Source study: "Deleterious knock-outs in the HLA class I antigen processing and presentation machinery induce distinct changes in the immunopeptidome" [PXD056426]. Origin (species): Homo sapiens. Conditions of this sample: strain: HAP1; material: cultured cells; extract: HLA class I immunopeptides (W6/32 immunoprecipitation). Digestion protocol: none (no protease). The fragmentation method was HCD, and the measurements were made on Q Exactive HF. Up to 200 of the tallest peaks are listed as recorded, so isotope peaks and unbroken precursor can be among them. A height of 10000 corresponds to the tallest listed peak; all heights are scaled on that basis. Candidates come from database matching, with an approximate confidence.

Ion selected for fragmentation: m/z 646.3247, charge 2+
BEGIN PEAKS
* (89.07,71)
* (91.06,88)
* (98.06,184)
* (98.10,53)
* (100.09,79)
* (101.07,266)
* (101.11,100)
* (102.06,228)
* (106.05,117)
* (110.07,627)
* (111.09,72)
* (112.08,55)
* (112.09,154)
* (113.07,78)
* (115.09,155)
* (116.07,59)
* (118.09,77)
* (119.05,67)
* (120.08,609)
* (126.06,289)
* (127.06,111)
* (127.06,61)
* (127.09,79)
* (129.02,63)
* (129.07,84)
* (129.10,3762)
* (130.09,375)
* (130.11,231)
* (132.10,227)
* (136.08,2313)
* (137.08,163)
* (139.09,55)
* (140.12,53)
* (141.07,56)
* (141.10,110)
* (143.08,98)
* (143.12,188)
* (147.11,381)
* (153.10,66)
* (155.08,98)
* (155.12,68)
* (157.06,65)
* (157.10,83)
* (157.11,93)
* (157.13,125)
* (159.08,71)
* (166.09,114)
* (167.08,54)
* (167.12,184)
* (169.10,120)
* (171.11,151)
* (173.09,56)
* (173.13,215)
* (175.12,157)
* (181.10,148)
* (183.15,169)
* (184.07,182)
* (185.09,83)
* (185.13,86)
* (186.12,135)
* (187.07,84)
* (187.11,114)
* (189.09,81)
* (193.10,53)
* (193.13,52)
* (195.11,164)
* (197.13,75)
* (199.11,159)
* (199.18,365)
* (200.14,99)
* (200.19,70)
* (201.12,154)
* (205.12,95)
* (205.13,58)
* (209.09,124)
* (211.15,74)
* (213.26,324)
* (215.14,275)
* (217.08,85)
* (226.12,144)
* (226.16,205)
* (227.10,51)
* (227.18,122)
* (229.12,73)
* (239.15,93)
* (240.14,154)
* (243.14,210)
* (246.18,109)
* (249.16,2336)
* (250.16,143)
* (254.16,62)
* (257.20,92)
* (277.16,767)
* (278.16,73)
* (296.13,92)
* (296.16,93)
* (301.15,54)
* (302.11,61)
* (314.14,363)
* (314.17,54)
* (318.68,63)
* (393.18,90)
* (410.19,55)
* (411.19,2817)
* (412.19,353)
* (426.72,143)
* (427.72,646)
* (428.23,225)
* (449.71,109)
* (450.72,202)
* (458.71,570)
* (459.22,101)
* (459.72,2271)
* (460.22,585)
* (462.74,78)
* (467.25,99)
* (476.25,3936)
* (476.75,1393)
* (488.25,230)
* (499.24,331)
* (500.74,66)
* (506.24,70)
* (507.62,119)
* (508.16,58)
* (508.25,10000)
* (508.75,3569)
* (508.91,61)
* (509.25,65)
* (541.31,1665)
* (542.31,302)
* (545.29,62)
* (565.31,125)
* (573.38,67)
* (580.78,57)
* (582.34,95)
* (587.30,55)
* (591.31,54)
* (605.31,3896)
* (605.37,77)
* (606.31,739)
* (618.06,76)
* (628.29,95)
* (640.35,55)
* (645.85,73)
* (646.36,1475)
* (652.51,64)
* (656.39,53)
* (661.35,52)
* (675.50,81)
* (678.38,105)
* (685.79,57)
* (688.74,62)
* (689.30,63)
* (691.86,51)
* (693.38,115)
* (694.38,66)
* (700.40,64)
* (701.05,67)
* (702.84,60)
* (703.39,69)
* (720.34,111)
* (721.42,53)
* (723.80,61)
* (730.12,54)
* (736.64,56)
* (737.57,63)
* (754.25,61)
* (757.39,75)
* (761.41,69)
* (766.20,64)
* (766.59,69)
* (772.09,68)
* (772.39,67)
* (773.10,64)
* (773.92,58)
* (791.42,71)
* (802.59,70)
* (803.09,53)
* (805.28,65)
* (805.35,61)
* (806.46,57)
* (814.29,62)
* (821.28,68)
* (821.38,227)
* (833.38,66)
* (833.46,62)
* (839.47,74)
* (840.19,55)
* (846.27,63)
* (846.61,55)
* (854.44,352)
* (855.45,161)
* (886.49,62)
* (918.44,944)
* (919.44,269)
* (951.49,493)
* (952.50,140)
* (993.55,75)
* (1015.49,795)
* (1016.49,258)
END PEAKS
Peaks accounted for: 112.09 immonium R-NH3; 118.09 y1; 136.08 immonium Y; 137.08 immonium Y M+1; 167.12 PP-CO internal; 171.11 PT-CO internal; 181.10 PT-H2O internal; 183.15 LP-CO internal; 187.11 y2-H2O; 189.09 TD-CO internal; 195.11 PP internal; 199.11 PT internal; 205.12 y2; 211.15 LP internal; 217.08 TD internal; 249.16 a2; 250.16 a2 M+1; 254.16 PR internal; 277.16 b2; 278.16 b2 M+1; 296.13 PTD-H2O internal; 296.16 PPT internal; 314.14 PTD internal; 411.19 PPTD internal; 412.19 PPTD internal M+1; 427.72 y8-CH4SO++; 428.23 y8-CH4SO++ M+1; 450.72 y8-H2O++; 459.72 y8++; 460.22 y8++ M+1; 499.24 y9-H2O++; 541.31 y5-CH4SO; 542.31 y5-CH4SO M+1; 587.30 y5-H2O; 605.31 y5; 606.31 y5 M+1; 720.34 y6; 757.39 y7-CH4SO; 821.38 y7; 854.44 y8-CH4SO; 855.45 y8-CH4SO M+1; 918.44 y8; 919.44 y8 M+1; 951.49 y9-CH4SO; 952.50 y9-CH4SO M+1; 1015.49 y9; 1016.49 y9 M+1
Plausible peptides: {"YLPPTDPRM[Oxidation]SV": "80%", "YLPPTDP[Oxidation]RMSV": "15%"}
Positional isomers that this scan does not fully resolve.
Observed mass: 1290.635 Da